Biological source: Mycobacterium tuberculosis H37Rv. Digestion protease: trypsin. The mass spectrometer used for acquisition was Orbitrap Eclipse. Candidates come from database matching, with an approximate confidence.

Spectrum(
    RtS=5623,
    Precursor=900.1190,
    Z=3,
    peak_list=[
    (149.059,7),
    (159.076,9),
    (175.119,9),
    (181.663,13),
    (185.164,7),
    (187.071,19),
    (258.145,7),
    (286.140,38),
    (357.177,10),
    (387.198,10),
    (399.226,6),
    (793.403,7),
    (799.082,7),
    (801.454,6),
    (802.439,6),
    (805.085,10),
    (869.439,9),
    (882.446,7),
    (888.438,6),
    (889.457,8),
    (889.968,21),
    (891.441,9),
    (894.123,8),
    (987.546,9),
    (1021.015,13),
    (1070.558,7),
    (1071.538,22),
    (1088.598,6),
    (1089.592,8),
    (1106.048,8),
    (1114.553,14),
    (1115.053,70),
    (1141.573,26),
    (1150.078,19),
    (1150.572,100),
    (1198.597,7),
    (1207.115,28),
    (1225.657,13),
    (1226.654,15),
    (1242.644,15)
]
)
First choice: unassigned